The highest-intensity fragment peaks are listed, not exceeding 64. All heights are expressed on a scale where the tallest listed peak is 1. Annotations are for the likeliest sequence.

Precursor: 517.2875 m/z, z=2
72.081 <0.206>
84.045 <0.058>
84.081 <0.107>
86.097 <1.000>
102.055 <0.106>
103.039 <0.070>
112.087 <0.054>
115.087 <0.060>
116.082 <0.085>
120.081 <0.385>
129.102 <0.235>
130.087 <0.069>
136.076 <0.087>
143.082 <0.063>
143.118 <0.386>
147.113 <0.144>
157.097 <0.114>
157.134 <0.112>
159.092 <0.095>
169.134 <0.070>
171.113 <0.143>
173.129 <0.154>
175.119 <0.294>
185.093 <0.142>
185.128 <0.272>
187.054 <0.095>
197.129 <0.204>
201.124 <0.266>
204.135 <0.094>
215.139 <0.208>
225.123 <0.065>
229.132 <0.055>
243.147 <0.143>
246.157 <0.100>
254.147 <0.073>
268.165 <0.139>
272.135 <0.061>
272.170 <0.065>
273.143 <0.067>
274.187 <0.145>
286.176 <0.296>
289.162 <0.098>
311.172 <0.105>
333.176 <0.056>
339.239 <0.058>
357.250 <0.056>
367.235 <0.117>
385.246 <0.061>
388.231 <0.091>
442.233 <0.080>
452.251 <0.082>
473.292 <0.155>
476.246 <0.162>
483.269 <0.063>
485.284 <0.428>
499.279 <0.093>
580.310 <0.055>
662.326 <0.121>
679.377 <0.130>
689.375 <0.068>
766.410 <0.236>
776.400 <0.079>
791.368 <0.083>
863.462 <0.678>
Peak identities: [(147.11, "y1"), (204.14, "y2"), (452.25, "y4"), (580.31, "y5"), (679.38, "y6"), (766.41, "y7"), (863.46, "y8"), (171.11, "b2"), (268.17, "b3"), (129.10, "y1-H2O"), (130.09, "y1-NH3"), (143.12, "a2"), (72.08, "Imm-V"), (84.05, "Imm-Q-NH3"), (84.08, "Imm-K-NH3"), (120.08, "Imm-F")]
Candidate: AVPSVQTFGK (99%)
Theoretical neutral mass: 1032.5604 Da
Mass error: +0.1 ppm
Share of listed intensity explained: 32%
Bond coverage: 7 of 9
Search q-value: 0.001
Source protein: Small ribosomal subunit protein uS9A (RPS16A, P0CX51)
Organism: Saccharomyces cerevisiae
Stretches of unproven order: A1-V2, T7-F8

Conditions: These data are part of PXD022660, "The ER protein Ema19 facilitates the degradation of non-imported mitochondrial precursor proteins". Organisms in this study: Chlamydomonas reinhardtii and Saccharomyces cerevisiae. Experimental condition: material: cell lysate; medium: full medium with 2% glucose; extract: GFP-Trap co-immunoprecipitation, on-bead tryptic digest. Protease used: trypsin. The mass spectrometer was Q Exactive HF. Fragment peaks have been charge-reduced to 1+ wherever their charge could be determined.